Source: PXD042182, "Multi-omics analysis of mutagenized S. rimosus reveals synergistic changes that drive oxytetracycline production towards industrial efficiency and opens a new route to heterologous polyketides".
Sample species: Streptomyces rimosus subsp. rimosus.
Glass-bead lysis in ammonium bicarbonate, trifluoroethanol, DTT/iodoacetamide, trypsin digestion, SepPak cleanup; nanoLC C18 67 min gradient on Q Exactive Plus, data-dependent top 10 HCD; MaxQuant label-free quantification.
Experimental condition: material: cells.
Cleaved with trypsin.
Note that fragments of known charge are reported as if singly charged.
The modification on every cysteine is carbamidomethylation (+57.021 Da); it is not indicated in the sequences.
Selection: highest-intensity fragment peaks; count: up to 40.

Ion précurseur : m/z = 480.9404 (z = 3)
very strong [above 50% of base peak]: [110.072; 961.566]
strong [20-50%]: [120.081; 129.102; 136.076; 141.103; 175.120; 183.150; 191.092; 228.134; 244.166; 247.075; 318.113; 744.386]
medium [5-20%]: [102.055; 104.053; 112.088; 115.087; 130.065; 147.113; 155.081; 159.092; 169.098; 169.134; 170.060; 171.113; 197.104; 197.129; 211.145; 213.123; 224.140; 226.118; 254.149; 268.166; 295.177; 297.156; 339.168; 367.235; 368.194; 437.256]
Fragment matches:
| m/z | ion |
|---|---|
| 102.055 | imm E |
| 129.102 | y1-H2O |
| 147.113 | y1 |
| 228.134 | b2 |
| 244.166 | y2 |
| 744.386 | y7 |
Ranked matches:
* LNLGSVIGNSELPK: 90%
Modifications: none
Formula: C63H109N17O21
Monoisotopic mass: 1439.7984 Da
Error: +0.7 ppm
Matched intensity: 14%
Cleavages seen: 4 of 13
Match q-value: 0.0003
Observed mass: 1439.799 Da
Order not fixed by the main ion series: L1-N2, L3-I7, G8-L12